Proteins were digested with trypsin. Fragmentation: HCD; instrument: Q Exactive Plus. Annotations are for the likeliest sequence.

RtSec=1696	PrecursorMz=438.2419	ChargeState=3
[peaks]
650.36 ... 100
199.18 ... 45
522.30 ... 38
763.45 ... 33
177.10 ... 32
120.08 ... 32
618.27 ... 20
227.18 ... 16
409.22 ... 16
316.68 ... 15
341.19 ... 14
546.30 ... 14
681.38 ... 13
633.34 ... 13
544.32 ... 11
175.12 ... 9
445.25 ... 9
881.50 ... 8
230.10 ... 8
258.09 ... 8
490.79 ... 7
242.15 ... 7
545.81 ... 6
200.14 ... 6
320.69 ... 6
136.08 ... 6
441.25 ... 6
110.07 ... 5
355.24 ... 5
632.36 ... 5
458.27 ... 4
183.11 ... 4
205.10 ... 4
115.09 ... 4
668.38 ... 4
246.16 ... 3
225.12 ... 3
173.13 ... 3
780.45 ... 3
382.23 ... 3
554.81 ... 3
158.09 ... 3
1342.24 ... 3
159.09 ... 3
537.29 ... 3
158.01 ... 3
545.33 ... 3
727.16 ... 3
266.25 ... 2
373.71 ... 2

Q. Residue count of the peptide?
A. It has 12 residues.

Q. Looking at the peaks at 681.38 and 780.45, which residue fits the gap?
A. With a residue mass of 99.07, valine (V) matches the gap of 99.07.

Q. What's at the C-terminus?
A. Arginine, symbol R.

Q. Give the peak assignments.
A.
* 175.12 = y1 +R
* 445.25 = y4 +GNV
* 544.32 = y5 +V
* 681.38 = y6 +H
* 341.19 = y6(2+)
* 780.45 = y7 +V
* 881.50 = y8 +T
* 441.25 = y8(2+)
* 490.79 = y9(2+) +V
* 554.81 = y10(2+) +Q
* 205.10 = b2 +GF
* 158.09 = y1-NH3
* 545.81 = y10-H2O(2+)
* 546.30 = y10-NH3(2+)
* 177.10 = a2
* 110.07 = imm H
* 120.08 = imm F

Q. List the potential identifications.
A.
1. GFQVTVHVGNVR (confidence 99%)